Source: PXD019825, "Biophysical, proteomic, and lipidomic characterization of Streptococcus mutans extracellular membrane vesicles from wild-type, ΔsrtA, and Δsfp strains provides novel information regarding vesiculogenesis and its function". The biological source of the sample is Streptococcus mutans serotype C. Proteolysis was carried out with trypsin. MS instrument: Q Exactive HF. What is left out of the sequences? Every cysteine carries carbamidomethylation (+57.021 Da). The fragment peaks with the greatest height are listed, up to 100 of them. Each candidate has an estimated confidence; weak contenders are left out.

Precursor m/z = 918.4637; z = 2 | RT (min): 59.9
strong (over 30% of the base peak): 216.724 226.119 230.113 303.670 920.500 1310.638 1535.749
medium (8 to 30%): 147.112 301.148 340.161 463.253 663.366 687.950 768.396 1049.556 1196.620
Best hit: TQAPQNFESGLSLTSQK
Confidence: 0.99
Modifications: none
Calculated mass: 1834.9061 Da
Bonds covered: 9 of 16
Precursor neutral mass: 1834.913 Da
Order taken from the database: T1-Q2, P4-Q5, S9-L11, S12-L13, T14-Q16
Assignments:
y1+	147.112
y4+	463.253
y6+	663.366
y9+	920.500
y10+	1049.556
y11+	1196.620
y12+	1310.638
y14+	1535.749
y14++	768.396
b2+	230.113
b3+	301.148
int. PQ	226.119
int. PQN	340.161